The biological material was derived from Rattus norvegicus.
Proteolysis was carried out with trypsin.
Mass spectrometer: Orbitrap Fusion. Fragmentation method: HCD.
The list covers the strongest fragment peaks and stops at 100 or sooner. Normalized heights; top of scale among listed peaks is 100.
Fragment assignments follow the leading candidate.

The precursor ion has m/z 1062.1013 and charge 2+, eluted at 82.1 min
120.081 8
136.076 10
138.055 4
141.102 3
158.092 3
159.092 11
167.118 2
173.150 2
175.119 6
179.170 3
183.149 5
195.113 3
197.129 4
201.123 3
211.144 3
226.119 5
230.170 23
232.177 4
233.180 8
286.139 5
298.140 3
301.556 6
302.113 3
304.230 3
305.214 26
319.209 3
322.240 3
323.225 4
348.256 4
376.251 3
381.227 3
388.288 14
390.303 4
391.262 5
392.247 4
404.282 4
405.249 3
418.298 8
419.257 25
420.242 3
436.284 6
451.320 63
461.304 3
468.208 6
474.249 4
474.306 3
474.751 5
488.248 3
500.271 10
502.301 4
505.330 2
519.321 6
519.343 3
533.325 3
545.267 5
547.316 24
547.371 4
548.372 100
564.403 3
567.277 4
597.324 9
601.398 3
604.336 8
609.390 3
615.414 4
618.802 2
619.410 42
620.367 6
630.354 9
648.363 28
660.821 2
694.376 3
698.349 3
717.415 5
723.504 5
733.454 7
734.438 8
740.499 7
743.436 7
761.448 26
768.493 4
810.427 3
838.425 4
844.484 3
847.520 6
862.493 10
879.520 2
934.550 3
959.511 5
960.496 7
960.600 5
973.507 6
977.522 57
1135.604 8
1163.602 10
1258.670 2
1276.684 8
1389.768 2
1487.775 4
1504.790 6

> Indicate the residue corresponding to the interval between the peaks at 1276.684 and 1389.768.
The difference is 113.084, which corresponds to leucine or isoleucine (L/I), residue mass 113.084.

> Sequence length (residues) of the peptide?
Peptide length = 13 residues.

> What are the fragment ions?
y1 +K[+304.2071] at 451.320 | y2 +P at 548.372 | y3 +A at 619.410 | y4 +D at 734.438 | y5 +L at 847.520 | y6 +L at 960.600 | b1 +[+304.2071]-N at 419.257 | b2 +Q at 547.316 | b3 +T at 648.363 | b4 +L at 761.448 | b5 +T at 862.493 | b6 +D at 977.522 | b7 +W at 1163.602 | b8 +L at 1276.684 | b9 +L at 1389.768 | b10 +D at 1504.790 | y3-H2O at 601.398 | y4-NH3 at 717.415 | b3-H2O at 630.354 | b4-H2O at 743.436 | b5-H2O at 844.484 | b6-H2O at 959.511 | b6-NH3 at 960.496 | b8-H2O at 1258.670 | b10-NH3 at 1487.775 | a1 at 391.262 | a2 at 519.321 | a3 at 620.367 | a4 at 733.454 | a7 at 1135.604 | int DW at 302.113 | immonium W at 159.092 | cleaved tag at 305.214

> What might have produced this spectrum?
- [+304.2071]-NQTLTDWLLDAPK[+304.2071]: almost certain, 99%

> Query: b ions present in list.
b1, b2, b3, b4, b5, b6, b7, b8, b9 and b10.

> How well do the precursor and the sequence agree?
The m/z calculates to 1062.1033, so the error is -1.8 ppm.

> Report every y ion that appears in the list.
y1, y2, y3, y4, y5 and y6.